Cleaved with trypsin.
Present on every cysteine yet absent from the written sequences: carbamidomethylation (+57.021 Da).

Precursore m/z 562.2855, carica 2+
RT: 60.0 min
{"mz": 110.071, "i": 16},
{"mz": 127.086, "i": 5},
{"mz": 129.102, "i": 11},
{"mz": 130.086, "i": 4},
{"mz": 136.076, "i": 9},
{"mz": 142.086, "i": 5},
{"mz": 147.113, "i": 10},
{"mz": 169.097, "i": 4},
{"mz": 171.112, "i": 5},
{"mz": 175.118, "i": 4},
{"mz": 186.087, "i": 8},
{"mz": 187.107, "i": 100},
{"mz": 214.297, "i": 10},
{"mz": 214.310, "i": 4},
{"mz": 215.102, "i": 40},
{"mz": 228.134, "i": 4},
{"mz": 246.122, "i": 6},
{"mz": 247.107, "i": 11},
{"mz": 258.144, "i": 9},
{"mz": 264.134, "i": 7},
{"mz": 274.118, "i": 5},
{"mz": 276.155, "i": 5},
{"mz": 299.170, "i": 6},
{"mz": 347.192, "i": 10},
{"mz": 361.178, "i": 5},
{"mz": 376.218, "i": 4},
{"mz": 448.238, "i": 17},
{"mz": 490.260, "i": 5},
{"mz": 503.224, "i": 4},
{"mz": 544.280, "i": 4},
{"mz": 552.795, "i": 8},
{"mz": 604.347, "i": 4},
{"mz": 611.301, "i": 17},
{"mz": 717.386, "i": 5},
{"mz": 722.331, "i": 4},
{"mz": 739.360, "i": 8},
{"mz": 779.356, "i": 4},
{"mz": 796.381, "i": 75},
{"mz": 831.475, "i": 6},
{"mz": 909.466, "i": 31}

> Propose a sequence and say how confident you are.
DVIGQYTAEK
Confidence: high

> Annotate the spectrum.
y1-H2O at 129.10, y1-NH3 at 130.09, imm Y at 136.08, y1 at 147.11, internal IG at 171.11, internal GQ at 186.09, a2 at 187.11, b2 at 215.10, y2-H2O at 258.14, y2 at 276.16, internal IGQ at 299.17, y3 at 347.19, y6-H2O(2+) at 361.18, y4 at 448.24, y5 at 611.30, y6-NH3 at 722.33, y6 at 739.36, y7-NH3 at 779.36, y7 at 796.38, y8 at 909.47

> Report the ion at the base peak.
The identity of the m/z 187.107 peak is a2: the first 2 residues (DV), charge 1+, minus CO.

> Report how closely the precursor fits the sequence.
From the calculated m/z, 562.2851, an error of +0.7 ppm follows.

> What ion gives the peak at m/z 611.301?
The peak at m/z 611.301 is y5: the last 5 residues (YTAEK), charge 1+.

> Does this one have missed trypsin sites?
It has none.